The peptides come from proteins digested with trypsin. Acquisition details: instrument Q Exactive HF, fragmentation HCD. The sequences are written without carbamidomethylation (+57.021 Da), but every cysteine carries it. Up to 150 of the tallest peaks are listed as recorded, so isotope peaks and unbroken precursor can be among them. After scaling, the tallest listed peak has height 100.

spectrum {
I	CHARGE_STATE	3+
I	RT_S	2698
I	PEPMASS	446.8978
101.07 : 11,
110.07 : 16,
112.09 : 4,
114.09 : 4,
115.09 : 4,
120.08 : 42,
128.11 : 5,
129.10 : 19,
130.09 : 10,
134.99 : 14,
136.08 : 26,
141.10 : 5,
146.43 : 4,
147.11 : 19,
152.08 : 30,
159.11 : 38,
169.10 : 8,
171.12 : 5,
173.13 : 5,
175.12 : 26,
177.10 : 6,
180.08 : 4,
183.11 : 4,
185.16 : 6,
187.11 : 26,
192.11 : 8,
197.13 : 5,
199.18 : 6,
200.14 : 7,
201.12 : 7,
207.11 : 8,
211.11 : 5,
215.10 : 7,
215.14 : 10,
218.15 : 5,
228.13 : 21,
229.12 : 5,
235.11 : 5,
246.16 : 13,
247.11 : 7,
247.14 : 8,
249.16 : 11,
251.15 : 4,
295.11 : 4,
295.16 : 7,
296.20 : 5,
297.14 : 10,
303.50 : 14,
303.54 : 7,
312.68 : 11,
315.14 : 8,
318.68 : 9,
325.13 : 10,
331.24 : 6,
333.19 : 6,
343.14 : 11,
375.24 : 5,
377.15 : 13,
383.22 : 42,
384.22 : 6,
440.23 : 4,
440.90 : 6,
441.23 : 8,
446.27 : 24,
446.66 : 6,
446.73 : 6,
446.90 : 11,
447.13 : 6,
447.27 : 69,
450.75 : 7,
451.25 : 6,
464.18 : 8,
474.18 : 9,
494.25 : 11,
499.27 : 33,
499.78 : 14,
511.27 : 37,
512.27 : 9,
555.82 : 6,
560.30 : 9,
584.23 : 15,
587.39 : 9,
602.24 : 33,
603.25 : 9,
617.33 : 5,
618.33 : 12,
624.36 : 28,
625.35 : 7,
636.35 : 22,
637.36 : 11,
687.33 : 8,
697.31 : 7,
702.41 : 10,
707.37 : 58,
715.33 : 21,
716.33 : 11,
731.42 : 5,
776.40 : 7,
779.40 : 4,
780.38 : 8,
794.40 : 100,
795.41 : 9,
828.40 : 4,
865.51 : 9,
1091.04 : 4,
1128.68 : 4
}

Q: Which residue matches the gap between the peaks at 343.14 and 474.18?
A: The gap amounts to 131.04; the matching residue is methionine (M) at residue mass 131.04.

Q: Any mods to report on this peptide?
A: Yes, the peptide carries acetylation on the N-terminus.

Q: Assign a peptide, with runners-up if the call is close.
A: [+42.0106]-HYMAGILQHAR, probability 85%; something unlisted, probability 15%

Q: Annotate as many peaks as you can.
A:
- y1, 175.12
- y2, 246.16
- y3, 383.22
- y3(2+), 192.11
- y4, 511.27
- y5, 624.36
- y5(2+), 312.68
- y8, 865.51
- b1, 180.08
- b2, 343.14
- b3, 474.18
- b5, 602.24
- b6, 715.33
- b7, 828.40
- y4-17, 494.25
- b2-18, 325.13
- b5-18, 584.23
- b6-18, 697.31
- a1, 152.08
- a2, 315.14
- a6, 687.33
- precursor-18(3+), 440.90
- precursor(3+), 446.90
- immonium Q, 101.07
- immonium H, 110.07
- immonium R-17, 112.09
- immonium Y, 136.08
- y3 13C, 384.22
- precursor-18(3+) 13C, 441.23
- y4 13C, 512.27
- b6 13C, 716.33